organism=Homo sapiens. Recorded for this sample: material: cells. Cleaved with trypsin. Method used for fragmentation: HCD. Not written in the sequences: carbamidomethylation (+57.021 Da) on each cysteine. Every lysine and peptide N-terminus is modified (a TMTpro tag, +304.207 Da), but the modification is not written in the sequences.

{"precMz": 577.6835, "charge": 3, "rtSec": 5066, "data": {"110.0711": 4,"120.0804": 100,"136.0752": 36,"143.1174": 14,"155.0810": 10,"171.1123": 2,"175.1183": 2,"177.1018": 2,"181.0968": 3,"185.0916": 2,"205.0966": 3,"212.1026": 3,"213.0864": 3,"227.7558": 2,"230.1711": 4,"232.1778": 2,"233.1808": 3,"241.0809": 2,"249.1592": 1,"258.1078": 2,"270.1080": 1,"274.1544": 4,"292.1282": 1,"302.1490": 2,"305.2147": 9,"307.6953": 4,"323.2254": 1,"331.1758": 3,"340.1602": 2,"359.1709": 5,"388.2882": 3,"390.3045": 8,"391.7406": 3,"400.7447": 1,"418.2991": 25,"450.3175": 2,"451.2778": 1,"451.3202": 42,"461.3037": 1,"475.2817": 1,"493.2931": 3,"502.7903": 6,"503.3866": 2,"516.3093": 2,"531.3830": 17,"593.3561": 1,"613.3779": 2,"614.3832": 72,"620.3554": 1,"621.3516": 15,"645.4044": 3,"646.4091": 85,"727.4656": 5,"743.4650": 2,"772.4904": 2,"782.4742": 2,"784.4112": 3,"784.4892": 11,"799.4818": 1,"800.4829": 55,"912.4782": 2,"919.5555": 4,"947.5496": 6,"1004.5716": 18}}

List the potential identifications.
LIDPGFGIYK
Est. probability: 0.99
Other candidates: -

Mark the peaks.
  120.0804 immonium F
  136.0752 immonium Y
  143.1174 internal GI-CO
  155.0810 internal PG
  171.1123 internal GI
  177.1018 internal GF-CO
  185.0916 internal DP-CO
  205.0966 internal GF
  213.0864 internal DP
  270.1080 internal DPG
  302.1490 internal PGF
  305.2147 cleaved tag
  307.6953 y2++
  359.1709 internal PGFG
  390.3045 a1
  418.2991 b1
  451.3202 y1
  503.3866 a2
  531.3830 b2
  614.3832 y2
  646.4091 b3
  727.4656 y3
  743.4650 b4
  772.4904 a5
  782.4742 b5-H2O
  784.4892 y4
  800.4829 b5
  919.5555 a6
  947.5496 b6
  1004.5716 b7

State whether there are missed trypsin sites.
Missed cleavages: none.

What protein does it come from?
E3 ubiquitin-protein ligase UHRF2 (UHRF2, Q96PU4), residues 119 to 128.